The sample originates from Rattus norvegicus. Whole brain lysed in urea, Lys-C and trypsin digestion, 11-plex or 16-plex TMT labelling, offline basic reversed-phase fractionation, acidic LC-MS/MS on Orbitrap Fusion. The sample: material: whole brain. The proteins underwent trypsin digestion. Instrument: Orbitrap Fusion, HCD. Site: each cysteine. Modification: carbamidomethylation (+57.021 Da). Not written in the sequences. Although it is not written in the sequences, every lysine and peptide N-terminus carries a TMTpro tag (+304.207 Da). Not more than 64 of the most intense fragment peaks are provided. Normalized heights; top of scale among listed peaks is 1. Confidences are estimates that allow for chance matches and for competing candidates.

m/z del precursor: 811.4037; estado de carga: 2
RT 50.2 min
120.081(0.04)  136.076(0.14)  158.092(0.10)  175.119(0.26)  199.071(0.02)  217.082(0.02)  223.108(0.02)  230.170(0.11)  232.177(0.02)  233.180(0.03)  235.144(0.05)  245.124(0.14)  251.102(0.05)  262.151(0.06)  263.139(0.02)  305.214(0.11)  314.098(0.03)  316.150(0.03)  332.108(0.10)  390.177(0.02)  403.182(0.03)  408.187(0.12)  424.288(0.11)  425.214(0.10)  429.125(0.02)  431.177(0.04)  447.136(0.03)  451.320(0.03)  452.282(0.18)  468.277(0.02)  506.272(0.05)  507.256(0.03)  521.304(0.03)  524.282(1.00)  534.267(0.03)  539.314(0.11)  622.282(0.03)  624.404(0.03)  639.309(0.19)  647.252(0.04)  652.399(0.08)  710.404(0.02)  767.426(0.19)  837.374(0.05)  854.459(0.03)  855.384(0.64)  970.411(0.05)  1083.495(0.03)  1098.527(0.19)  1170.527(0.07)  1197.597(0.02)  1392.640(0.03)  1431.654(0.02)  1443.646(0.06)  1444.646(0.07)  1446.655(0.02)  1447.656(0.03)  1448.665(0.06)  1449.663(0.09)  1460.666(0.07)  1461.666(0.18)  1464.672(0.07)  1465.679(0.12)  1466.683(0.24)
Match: FSLDSEDVYSR (99%)
Chemical formula: C65[13C]7H109N15[15N]2O25
Theoretical neutral mass: 1620.7956 Da
Precursor error: -1.7 ppm
Matched intensity: 76%
Cleavages seen: 10 of 10
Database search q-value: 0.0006
Observed mass: 1620.793 Da
Peak identities: y1 175.12, y2 262.15, y3 425.21, y4 524.28, y5 639.31, y7 855.38, y8 970.41, y9 1083.50, y10 1170.53, b1 452.28, b2 539.31, b3 652.40, b4 767.43, b5 854.46, b7 1098.53, b8 1197.60, y1-NH3 158.09, y2-NH3 245.12, y3-NH3 408.19, y4-H2O 506.27, y4-NH3 507.26, y5-NH3 622.28, y7-H2O 837.37, b2-H2O 521.30, a1 424.29, a3 624.40, internal SE-H2O 199.07, internal SE 217.08, internal YS-CO 223.11, internal VY-CO 235.14, internal YS 251.10, internal VY 263.14, internal DSE-H2O 314.10, internal SLD 316.15, internal DSE 332.11, internal SLDS 403.18, internal SEDV 431.18, internal DSED 447.14, imm F 120.08, imm Y 136.08, whole tag 305.21